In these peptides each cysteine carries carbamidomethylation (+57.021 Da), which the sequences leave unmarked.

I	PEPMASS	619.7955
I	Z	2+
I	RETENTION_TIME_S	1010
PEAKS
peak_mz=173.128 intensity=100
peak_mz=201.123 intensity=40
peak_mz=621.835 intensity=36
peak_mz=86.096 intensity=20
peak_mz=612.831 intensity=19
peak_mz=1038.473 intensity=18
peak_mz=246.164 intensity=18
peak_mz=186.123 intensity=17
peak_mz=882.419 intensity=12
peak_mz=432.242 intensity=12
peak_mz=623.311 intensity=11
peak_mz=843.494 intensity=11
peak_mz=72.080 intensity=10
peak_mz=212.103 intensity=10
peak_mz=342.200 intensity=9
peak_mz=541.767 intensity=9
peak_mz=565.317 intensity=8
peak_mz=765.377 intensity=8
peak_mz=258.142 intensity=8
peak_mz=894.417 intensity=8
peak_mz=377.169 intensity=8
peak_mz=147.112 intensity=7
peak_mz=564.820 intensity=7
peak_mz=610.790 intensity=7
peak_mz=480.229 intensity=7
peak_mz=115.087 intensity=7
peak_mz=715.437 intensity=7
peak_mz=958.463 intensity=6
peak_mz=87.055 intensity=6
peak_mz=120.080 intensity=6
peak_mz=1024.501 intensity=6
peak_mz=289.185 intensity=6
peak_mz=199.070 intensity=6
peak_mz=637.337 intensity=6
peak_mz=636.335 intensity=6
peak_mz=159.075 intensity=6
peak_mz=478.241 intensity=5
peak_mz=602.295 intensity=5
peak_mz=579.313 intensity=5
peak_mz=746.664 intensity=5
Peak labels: y1 +K = 147.11, y4 +GEV = 432.24, y5 +F = 579.31, y6 +G = 636.34, y7 +E = 765.38, y8 +E = 894.42, y10 +GS = 1038.47, b2 +SL = 201.12, b3 +G = 258.14, a2 = 173.13, p-18(2+) = 610.79, immonium V = 72.08, immonium L/I = 86.10, immonium F = 120.08
Rank 1: SLGSEEGFGEVK, 99%
Modified residues: none
Elemental formula: C53H83N13O21
Monoisotopic mass: 1237.5826 Da
Intensity explained: 50%
Bond coverage: 8 of 11
Species: Pseudomonas taiwanensis
Precursor neutral mass: 1237.576 Da
Order not shown by the fragments: S1-L2, G9-V11

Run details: The sample comes from Pseudomonas taiwanensis. Sample details: strain: VLB120; material: cells. Protease used: trypsin. Recorded on 6550 iFunnel Q-TOF LC/MS.